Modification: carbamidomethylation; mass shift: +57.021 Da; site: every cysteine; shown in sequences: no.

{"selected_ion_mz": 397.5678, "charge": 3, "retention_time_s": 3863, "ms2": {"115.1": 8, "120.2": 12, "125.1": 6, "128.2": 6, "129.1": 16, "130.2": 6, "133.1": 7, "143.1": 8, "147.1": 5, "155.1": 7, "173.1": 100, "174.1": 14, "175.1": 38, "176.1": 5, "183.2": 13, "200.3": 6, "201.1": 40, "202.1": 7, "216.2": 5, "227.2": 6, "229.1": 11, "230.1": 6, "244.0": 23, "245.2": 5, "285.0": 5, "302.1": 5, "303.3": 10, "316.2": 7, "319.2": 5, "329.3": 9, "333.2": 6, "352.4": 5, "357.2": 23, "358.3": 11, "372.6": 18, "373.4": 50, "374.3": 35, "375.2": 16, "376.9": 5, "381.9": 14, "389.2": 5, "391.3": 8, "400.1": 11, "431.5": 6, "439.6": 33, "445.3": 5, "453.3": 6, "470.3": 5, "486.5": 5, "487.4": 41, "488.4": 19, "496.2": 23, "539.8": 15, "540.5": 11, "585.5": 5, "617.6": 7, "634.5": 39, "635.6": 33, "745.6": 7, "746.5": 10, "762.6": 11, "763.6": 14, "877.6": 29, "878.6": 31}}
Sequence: LSLDQFLAKR
Assignment confidence: confident, 99%
Modified residues: none
Intensity explained: 50%
Bonds covered: 9 of 9
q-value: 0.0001
Measured neutral mass: 1189.682 Da
Marked peaks: {"173.1": "a2", "487.4": "y4", "201.1": "b2", "634.5": "y5", "175.1": "y1", "374.3": "y3", "439.6": "y7^2", "877.6": "y7", "357.2": "y3-NH3", "496.2": "y8^2", "539.8": "y9^2", "381.9": "y6^2", "183.2": "b2-H2O", "120.2": "F immonium", "762.6": "y6", "303.3": "y2"}

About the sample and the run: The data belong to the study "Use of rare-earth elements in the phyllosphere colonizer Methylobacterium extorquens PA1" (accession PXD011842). Sample from Methylorubrum extorquens PA1. The sample: strain: PA1; material: bacterial cells. Enzyme: trypsin. Spectra were recorded on Orbitrap Fusion using HCD fragmentation. Fragments were measured at unit resolution, so match them within 0.5 m/z.